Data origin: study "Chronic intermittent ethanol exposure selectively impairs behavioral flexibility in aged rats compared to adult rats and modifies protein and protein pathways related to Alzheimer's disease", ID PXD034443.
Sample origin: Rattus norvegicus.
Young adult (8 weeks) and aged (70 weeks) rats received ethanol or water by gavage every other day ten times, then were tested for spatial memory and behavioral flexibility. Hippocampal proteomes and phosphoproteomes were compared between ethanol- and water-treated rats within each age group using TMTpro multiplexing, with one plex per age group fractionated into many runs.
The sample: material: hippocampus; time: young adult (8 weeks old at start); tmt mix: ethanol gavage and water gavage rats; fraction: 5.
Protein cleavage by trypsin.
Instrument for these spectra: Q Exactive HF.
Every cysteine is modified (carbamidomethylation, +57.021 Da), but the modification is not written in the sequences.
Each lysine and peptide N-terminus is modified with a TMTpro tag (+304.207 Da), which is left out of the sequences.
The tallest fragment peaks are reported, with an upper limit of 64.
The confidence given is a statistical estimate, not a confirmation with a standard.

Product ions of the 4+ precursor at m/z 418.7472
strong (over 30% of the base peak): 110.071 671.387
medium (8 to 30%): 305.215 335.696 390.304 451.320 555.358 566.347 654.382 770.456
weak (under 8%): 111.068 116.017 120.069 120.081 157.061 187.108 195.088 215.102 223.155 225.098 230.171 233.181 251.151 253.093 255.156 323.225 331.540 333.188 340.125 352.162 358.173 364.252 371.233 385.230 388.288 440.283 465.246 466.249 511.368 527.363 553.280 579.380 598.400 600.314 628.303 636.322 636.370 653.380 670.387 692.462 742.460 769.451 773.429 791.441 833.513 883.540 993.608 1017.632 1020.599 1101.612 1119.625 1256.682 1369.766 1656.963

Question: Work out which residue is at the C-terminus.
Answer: Lysine, written K.

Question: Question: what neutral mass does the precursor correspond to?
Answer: Neutral mass: 1670.960 Da; formula: (m/z − 1.00728) × 4.

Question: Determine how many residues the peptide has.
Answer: A total of 9 residues.

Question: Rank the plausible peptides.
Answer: LHDVLHSDK
Match confidence: firm, 99%

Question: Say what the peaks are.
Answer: 110.071 [imm. H], 187.108 [DV-28 internal], 215.102 [DV internal], 223.155 [LH-28 internal], 225.098 [HS internal], 251.151 [LH internal], 253.093 [HD internal], 305.215 [intact tag], 335.696 [b3^2], 340.125 [HSD internal], 352.162 [HDV internal], 385.230 [b4^2], 390.304 [a1], 451.320 [y1], 465.246 [HDVL internal], 527.363 [a2], 555.358 [b2], 566.347 [y2], 653.380 [y3], 670.387 [b3], 769.451 [b4]